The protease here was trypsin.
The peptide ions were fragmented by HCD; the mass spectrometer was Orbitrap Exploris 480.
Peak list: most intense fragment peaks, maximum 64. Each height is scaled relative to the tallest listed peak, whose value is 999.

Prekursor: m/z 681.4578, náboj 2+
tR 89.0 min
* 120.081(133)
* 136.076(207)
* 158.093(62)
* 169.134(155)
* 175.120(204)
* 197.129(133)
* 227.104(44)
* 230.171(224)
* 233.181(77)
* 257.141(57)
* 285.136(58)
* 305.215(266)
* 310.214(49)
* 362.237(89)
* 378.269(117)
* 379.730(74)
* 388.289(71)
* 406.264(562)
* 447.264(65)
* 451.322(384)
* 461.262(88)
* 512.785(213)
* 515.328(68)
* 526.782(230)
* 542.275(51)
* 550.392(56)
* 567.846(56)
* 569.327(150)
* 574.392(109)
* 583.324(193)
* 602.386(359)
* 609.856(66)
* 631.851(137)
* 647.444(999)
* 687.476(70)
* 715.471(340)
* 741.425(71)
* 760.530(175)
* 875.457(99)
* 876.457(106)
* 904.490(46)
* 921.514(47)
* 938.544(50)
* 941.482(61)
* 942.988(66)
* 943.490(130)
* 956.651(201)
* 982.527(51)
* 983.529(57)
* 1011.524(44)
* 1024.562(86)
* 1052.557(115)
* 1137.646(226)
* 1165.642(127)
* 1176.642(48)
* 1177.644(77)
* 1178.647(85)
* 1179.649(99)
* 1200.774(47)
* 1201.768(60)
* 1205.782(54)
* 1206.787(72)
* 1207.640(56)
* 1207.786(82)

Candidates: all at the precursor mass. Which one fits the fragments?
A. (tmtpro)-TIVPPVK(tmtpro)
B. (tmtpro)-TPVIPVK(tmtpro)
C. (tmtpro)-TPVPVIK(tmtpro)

(tmtpro)-TPVIPVK(tmtpro), listed as B. The number of matched b and y ions is 6 for A, 8 for B and 5 for C.

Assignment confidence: 90%
Assigned peaks: 451.322 is y1; 550.392 is y2; 647.444 is y3; 760.530 is y4; 956.651 is y6; 406.264 is b1; 602.386 is b3; 715.471 is b4; 378.269 is a1; 574.392 is a3; 687.476 is a4; 310.214 is internal-PVI; 305.215 is whole tag